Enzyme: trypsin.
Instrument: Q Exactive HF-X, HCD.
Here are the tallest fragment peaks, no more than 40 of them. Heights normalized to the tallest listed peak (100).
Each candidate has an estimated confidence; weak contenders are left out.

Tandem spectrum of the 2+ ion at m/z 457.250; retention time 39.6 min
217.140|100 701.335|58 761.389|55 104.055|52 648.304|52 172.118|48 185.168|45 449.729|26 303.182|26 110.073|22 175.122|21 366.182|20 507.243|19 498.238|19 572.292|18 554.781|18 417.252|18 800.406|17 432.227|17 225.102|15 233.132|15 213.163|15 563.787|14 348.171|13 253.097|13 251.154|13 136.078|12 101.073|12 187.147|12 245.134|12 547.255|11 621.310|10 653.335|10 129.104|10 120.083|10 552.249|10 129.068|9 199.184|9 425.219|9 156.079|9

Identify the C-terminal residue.
Arginine [R].

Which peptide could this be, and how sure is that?
1. IVEFYSR (99%)

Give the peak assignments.
701.34 = y5, 185.17 = a2, 175.12 = y1, 572.29 = y4, 800.41 = y6, 213.16 = b2, 136.08 = immonium Y, 120.08 = immonium F, 425.22 = y3

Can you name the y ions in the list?
y1, y3, y4, y5 and y6.

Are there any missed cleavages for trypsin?
Zero.

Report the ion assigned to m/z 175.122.
You are looking at y1 at m/z 175.122, which corresponds to the last residue (R), charge 1+.